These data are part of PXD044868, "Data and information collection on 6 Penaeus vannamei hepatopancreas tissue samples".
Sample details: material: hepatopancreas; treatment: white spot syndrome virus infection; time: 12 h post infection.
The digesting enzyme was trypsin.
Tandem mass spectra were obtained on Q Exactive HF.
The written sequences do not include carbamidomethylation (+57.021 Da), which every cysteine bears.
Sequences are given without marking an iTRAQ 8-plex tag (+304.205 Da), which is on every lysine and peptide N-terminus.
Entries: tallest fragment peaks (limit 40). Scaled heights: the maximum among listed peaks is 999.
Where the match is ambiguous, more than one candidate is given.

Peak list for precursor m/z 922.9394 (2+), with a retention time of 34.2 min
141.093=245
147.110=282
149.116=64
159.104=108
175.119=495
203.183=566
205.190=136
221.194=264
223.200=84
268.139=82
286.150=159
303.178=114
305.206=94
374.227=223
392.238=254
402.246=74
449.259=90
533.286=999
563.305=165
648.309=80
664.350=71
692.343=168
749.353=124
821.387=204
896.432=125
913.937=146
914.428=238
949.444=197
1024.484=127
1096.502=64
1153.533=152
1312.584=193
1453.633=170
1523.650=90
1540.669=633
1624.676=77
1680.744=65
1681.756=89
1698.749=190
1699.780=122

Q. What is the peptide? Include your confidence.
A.
  SGNEEQFTDMVQR [99%]

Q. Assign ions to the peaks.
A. 175.119 is y1, 286.150 is y2-17, 303.178 is y2, 392.238 is b1, 402.246 is y3, 449.259 is b2, 533.286 is y4, 563.305 is b3, 648.309 is y5, 664.350 is a4, 692.343 is b4, 749.353 is y6, 821.387 is b5, 896.432 is y7, 913.937 is precursor-18(2+), 914.428 is precursor-17(2+), 949.444 is b6, 1024.484 is y8, 1096.502 is b7, 1153.533 is y9, 1312.584 is b9, 1453.633 is y12

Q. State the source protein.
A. Alpha-amylase (A0A076L864), residues 92 to 104 (shared; other genes: 1).